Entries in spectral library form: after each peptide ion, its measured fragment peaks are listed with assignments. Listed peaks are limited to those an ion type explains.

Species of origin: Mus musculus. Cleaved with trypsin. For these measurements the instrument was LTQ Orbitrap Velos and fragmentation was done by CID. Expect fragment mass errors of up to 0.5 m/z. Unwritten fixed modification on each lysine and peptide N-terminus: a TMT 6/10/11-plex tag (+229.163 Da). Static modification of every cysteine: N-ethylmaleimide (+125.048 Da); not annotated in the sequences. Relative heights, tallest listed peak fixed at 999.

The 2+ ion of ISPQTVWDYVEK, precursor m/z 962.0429
  343.26  224 = b1
  376.30  183 = y1
  430.37  342 = b2
  505.33  199 = y2
  604.36  164 = y3
  728.33  119 = a5
  756.45  188 = b5
  767.41  999 = y4
  768.51  180 = y4+i
  855.51  228 = b6
  882.49  382 = y5
  953.18  279 = p-H2O^2
  1041.56  225 = b7
  1068.49  727 = y6
  1069.50  203 = y6+i
  1156.54  894 = b8
  1157.56  126 = b8+i
  1167.65  170 = y7
  1319.61  126 = b9
  1418.77  141 = b10
  1493.64  639 = y10
  1494.63  199 = y10+i
  1547.74  193 = b11
  1580.76  500 = y11
  1581.71  142 = y11+i
Confidence: very strong

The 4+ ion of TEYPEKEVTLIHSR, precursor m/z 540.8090
  200.20  62 = y3^2
  256.75  77 = y4^2
  262.10  81 = y2
  399.23  567 = y3
  400.20  129 = y3+i
  413.50  120 = y7^2
  460.26  235 = b2
  461.30  58 = b2+i
  603.87  458 = b6^2
  623.33  779 = b3
  624.31  306 = b3+i
  625.39  435 = y5
  626.38  158 = y5+i
  633.91  225 = b12^3
  656.34  103 = y9^2
  668.32  999 = b7^2
  718.11  668 = b8^2
  721.16  104 = y10^2
  726.43  901 = y6
  727.42  444 = y6+i
  759.62  485 = b9-H2O^2
  768.65  423 = b9^2
  816.18  149 = b10-H2O^2
  825.24  666 = b10^2
  849.33  55 = b5
  881.83  197 = b11^2
Confidence: very strong

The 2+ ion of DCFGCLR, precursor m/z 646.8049
  271.20  58 = y2-NH3
  288.13  47 = y2
  345.21  351 = b1
  499.17  53 = y3-NH3
  545.27  52 = a2
  573.35  287 = y4 or b2
  637.85  140 = p-H2O^2
  692.30  63 = a3
  720.31  299 = b3 or y5
  777.35  554 = b4
  778.30  57 = b4+i
  948.38  816 = y6
  949.37  125 = y6+i
  977.39  163 = a5
  1005.35  999 = b5
  1006.41  115 = b5+i
  1118.37  470 = b6
  1119.40  50 = b6+i
Confidence: very strong